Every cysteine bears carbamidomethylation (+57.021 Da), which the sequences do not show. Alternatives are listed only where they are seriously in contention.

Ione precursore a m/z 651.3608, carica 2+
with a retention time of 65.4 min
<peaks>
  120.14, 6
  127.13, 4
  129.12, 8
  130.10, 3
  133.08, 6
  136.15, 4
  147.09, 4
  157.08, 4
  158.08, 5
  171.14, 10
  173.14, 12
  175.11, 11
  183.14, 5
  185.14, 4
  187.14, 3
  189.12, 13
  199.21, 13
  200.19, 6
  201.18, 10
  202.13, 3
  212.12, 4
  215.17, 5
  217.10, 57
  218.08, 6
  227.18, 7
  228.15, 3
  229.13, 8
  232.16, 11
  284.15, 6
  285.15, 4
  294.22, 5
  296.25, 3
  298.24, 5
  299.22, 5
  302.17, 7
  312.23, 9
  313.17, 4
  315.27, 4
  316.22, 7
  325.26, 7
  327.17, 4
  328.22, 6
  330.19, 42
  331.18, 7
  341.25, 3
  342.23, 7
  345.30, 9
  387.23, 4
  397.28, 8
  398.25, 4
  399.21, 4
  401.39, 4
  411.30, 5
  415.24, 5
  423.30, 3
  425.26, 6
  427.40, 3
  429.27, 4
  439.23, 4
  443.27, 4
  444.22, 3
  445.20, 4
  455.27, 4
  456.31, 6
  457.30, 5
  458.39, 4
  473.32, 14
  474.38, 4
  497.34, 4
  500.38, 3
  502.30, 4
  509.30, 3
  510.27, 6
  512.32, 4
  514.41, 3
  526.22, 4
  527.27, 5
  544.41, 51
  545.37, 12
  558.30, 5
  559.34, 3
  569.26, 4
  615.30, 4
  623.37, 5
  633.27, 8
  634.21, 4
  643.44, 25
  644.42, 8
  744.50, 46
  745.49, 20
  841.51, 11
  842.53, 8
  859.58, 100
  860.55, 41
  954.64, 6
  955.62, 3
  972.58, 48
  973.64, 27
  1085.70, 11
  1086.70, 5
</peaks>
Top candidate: TDLLDTVAQLGR (0.99)
Chemical formula: C55H96N16O20
Theoretical neutral mass: 1300.6987 Da
Explained intensity: 65%
From protein: Uncharacterized protein (Tb11.02.2530, Q385S6)
Position in protein: 19-30
Observed mass: 1300.707 Da
Order taken from the database: T1-D2
Fragment annotation: 175.11: y1 +R, 232.16: y2 +G, 345.30: y3 +L, 473.32: y4 +Q, 544.41: y5 +A, 643.44: y6 +V, 744.50: y7 +T, 859.58: y8 +D, 972.58: y9 +L, 1085.70: y10 +L, 217.10: b2 +TD, 330.19: b3 +L, 443.27: b4 +L, 558.30: b5 +D, 215.17: y2-NH3, 328.22: y3-NH3, 455.27: y4-H2O, 456.31: y4-NH3, 841.51: y8-H2O, 954.64: y9-H2O, 199.21: b2-H2O, 312.23: b3-H2O, 425.26: b4-H2O, 189.12: a2, 302.17: a3, 474.38: y4 iso1, 545.37: y5 iso1, 644.42: y6 iso1, 745.49: y7 iso1, 860.55: y8 iso1, 973.64: y9 iso1, 1086.70: y10 iso1

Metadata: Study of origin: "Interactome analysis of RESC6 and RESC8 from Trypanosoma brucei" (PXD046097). The sample originates from Trypanosoma brucei. Sample details: strain: procyclic form 29-13; material: mitochondrial extract; extract: streptavidin pulldown of biotinylated proteins; genotype: RESC8-TurboID, RESC14 RNAi. Protease for the digest: trypsin. The peptide ions were fragmented by HCD; the mass spectrometer was Orbitrap Fusion Lumos. Fragment tolerance: 0.5 m/z.